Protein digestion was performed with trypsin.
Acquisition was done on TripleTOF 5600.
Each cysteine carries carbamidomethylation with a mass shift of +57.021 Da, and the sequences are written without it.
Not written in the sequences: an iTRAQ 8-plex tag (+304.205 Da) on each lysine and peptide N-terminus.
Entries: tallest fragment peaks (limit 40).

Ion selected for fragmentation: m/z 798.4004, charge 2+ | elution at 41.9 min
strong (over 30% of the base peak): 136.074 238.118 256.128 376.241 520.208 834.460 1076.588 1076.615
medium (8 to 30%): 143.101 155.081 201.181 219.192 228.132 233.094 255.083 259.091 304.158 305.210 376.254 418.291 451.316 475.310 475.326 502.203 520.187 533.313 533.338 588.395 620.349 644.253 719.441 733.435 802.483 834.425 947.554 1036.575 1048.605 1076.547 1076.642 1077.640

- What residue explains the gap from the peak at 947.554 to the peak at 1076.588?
  Here the gap is 129.034, a match for glutamate (E) with its residue mass of 129.043.

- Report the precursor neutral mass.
  The m/z less the proton mass (1.00728), all multiplied by 2, is 1594.786 Da.

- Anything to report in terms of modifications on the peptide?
  None to report.

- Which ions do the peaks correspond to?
  520.21 [y5]; 376.25 [b1 +A]; 475.31 [b2 +V]; 588.40 [b3 +L]; 719.44 [b4 +M]; 834.46 [b5 +D]; 947.55 [b6 +L]; 1076.59 [b7 +E]; 502.20 [y5-H2O]; 238.12 [PGT-H2O internal]; 256.13 [PGT internal]; 305.21 [tag ion]

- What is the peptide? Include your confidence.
  AVLMDLEPGTMD (prob. 0.99)

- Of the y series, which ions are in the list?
  y5.